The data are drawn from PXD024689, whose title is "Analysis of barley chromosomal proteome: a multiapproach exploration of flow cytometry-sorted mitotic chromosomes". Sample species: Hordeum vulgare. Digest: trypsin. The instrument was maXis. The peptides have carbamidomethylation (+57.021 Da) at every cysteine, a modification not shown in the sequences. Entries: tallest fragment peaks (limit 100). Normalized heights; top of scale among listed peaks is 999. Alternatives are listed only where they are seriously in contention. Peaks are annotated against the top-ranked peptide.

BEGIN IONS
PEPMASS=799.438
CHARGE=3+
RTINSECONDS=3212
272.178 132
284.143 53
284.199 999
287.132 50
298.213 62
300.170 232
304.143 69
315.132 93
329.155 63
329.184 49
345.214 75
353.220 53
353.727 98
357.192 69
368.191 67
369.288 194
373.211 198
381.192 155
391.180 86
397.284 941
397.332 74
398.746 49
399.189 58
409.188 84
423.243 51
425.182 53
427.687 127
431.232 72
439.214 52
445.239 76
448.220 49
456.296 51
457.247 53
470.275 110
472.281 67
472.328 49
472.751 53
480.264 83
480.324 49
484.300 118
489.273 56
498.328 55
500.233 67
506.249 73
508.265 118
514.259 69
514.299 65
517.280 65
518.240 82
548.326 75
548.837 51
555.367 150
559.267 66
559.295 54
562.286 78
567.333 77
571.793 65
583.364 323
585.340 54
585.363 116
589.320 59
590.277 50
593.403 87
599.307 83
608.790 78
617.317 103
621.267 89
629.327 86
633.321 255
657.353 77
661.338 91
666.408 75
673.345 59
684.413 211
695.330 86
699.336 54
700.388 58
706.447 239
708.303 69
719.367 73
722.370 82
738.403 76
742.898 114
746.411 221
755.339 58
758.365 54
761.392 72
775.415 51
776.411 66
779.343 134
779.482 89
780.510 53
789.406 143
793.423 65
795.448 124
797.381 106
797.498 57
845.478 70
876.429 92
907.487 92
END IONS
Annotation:
562.286: y(5)
633.321: y(6)
746.411: y(7)
845.478: y(8)
423.243: y(8)²⁺
742.898: y(14)²⁺
284.199: b(3)
397.284: b(4)
583.364: b(5)
684.413: b(6)
797.498: b(7)
776.411: b(14)²⁺
666.408: b(6)-H2O
779.482: b(7)-H2O
369.288: a(4)
555.367: a(5)
315.132: int ANE
357.192: int AER
Top hit: AVILWTLDPAERDAVLANETAK - highly likely, 90%
PTMs: none
Chemical formula: C107H174N28O34
Monoisotopic mass: 2395.2747 Da
Matched intensity: 38%
Backbone bonds with an ion: 10 of 21
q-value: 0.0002
Observed mass: 2395.292 Da
Order not shown by the fragments: A1-I3, P9-A14, N18-K22